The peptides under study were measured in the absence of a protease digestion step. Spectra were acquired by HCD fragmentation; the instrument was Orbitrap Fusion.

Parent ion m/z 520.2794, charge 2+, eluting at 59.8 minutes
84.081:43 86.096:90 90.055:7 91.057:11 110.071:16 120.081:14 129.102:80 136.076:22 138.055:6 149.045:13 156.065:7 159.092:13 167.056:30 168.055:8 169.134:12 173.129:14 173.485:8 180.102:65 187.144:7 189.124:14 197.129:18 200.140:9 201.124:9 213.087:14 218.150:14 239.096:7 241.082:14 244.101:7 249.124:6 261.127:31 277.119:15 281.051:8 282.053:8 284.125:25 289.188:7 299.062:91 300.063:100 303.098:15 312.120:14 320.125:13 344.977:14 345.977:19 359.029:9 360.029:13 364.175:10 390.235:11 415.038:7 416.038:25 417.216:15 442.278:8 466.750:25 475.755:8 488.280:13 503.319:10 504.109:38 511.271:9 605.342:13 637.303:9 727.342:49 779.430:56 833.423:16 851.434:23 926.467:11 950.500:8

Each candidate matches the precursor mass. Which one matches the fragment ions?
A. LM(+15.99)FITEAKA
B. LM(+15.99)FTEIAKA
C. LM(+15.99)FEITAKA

It is C, LM(+15.99)FEITAKA. b and y ions with a match: 8 for A, 8 for B and 10 for C.

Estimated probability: 0.99
Fragment ions: 84.08 [imm. K-NH3], 86.10 [imm. L/I], 90.06 [y1], 120.08 [imm. F], 197.13 [b2-CH4SO], 200.14 [y2-H2O], 201.12 [y2-NH3], 218.15 [y2], 261.13 [b2], 289.19 [y3], 390.24 [y4], 466.75 [b8-H2O^2], 475.76 [b8^2], 488.28 [parent-CH4SO^2], 503.32 [y5], 511.27 [parent-H2O^2], 779.43 [y7], 926.47 [y8], 950.50 [b8]